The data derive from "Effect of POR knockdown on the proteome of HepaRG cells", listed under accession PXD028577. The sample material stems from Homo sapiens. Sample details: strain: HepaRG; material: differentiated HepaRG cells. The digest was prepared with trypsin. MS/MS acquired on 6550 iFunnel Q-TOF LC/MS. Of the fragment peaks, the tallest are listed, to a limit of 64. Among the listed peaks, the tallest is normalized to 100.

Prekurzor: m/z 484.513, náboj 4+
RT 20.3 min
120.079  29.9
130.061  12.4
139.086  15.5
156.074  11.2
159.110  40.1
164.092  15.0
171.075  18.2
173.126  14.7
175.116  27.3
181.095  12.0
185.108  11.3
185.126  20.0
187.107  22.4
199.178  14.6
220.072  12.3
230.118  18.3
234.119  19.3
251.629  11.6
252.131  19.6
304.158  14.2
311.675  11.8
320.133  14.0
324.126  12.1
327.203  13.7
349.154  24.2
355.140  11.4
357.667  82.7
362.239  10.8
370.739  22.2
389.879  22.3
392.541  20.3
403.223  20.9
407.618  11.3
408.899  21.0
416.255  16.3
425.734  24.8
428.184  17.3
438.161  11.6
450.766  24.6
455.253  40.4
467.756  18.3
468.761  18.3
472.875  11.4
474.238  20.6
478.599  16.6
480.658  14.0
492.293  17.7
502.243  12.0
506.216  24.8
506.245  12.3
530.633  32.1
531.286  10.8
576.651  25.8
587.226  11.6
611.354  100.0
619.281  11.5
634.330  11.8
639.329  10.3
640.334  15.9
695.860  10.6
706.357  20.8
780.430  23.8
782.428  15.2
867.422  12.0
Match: [Gln->pyro-Glu]-QPHRPDPGRPVGLEQLR [very likely]
Modified residues: cyclisation to pyroglutamate on the N-terminus | Elemental formula: C84H135N29O24 | Calculated monoisotopic mass: 1934.0235 Da | Bonds covered: 7 of 16 | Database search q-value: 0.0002 | Measured neutral mass: 1934.023 Da | Stretches of unproven order: Q1-H3, P5-D6, P7-G12, Q15-L16
Peak assignments: 175.12 y1, 181.10 a2, 251.63 b4++, 349.15 b6-NH3++, 357.67 b6++, 416.26 y3, 478.60 y13+++, 502.24 b4, 506.25 int HRPD, 530.63 y14+++, 611.35 y11++, 639.33 b12++, 695.86 b13++